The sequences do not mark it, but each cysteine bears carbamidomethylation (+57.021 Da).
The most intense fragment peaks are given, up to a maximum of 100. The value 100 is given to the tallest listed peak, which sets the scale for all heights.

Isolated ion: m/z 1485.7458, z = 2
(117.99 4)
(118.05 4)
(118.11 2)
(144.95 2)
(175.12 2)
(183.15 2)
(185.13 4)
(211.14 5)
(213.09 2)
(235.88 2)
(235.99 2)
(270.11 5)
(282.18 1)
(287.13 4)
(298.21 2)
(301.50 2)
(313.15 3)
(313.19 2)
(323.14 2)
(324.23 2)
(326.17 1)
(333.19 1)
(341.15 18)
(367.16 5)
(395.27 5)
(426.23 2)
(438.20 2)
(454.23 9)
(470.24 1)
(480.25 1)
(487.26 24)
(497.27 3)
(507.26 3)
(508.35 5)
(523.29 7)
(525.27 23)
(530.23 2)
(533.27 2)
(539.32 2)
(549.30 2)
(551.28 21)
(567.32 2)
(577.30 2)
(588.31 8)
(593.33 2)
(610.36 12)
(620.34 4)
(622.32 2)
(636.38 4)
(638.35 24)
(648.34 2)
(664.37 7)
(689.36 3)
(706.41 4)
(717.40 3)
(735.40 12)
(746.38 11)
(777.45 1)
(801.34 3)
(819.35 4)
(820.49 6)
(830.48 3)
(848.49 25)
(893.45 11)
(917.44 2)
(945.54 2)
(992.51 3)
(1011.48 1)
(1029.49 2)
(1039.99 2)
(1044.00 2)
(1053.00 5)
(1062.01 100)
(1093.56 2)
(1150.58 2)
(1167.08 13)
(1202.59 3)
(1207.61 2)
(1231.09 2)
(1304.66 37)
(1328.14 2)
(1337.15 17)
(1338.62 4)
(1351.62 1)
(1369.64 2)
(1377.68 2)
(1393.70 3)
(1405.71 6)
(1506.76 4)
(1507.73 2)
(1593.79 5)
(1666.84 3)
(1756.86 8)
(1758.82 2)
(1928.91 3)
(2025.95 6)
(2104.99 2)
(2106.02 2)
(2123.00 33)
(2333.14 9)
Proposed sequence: LALPDGAPLPPGDYSTTPGGTVFGTTPGGTR - confident, 99%
PTMs: none
Chemical formula: C132H204N34O44
Theoretical neutral mass: 2969.4771 Da
Precursor mass error: -0.0 ppm
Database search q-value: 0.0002
Residues the ladder does not order: L1-A2, G12-D13, P27-G28, G29-T30
Marked peaks:
mz,ion
1062.01,y22++
1304.66,y14
2123.00,y22
848.49,b9
487.26,y5
638.35,b7
551.28,internal PDGAPL
341.15,internal PDGA
1337.15,y28++
1167.08,y24++
735.40,b8
610.36,a7
746.38,y8
893.45,y9
2333.14,y24
1756.86,y18
588.31,y6
2025.95,y21
1405.71,y15
820.49,a9
1593.79,y17
367.16,internal PPGD
395.27,b4
1053.00,y22-H2O++
211.14,internal LP
270.11,internal PDG
185.13,b2
620.34,b7-H2O
1506.76,y16
1393.70,y29++
689.36,y7
1666.84,b17
992.51,y10
1928.91,y20
830.48,b9-H2O
313.15,internal TPGG
1202.59,y25++
717.40,b8-H2O
1328.14,y28-H2O++
175.12,y1
945.54,b10
567.32,b6
213.09,internal PD
1231.09,y26++
438.20,internal PDGAP
1207.61,y13
549.30,b6-H2O
530.23,internal PPGDY
183.15,internal LP-CO
298.21,b3
2104.99,y22-H2O
1150.58,y12
1093.56,y11
577.30,internal PLPPGD
539.32,a6
470.24,y5-NH3
326.17,internal LPD
282.18,internal ALP
333.19,y3

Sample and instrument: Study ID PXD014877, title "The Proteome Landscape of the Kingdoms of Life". Sample conditions: organism: Gallus gallus; fraction: high-pH fraction 7. The digest was prepared with trypsin. Instrument used: Q Exactive. Fragmentation used: HCD.